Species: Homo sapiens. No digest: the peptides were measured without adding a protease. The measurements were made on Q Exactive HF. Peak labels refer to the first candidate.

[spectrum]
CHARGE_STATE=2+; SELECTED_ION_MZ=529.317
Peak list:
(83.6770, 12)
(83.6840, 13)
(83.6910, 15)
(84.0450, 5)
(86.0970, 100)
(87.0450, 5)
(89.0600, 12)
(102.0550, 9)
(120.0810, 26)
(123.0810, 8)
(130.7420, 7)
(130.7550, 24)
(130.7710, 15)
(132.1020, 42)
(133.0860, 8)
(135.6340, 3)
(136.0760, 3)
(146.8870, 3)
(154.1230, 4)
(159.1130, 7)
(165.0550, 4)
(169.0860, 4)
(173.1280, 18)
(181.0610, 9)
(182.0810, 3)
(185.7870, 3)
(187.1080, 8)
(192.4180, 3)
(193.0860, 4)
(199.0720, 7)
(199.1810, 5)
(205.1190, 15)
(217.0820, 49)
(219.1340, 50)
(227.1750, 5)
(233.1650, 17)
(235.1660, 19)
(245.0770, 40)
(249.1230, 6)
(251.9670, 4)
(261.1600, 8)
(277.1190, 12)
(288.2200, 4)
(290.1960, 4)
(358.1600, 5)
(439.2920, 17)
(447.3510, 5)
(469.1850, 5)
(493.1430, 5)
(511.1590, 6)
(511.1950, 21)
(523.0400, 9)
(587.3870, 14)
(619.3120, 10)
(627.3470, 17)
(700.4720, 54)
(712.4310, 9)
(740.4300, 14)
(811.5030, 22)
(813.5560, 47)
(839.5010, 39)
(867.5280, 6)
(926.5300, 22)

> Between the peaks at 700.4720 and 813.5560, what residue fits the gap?
The interval measures 113.0840 and matches leucine or isoleucine (L/I), residue mass 113.0841.

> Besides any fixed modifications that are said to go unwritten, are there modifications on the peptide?
None.

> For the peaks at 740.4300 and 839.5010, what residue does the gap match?
Gap of 99.0710 observed, consistent with residue mass 99.0684 for valine (V).

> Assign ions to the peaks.
L/I immonium (86.10), y6 (700.47), y2 (219.13), a2 (217.08), y7 (813.56), y1 (132.10), b2 (245.08), b7 (839.50), b8 (926.53), a7 (811.50), b5 (627.35), b6 (740.43), y5 (587.39), a6 (712.43), E immonium (102.06), internal-VS (187.11), internal-VS-28 (159.11), b3 (358.16), internal-LL (227.18), E-18 immonium (84.05), internal-LL-28 (199.18)

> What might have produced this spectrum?
DELLRIVSI
Confidence in the match: high

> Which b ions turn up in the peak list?
b2, b3, b5, b6, b7 and b8.

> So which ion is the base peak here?
m/z: 86.0970 | Ion: L/I immonium | Description: the immonium ion of leucine or isoleucine

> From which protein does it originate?
Trafficking kinesin-binding protein 2 (TRAK2, O60296), residues 172 to 180.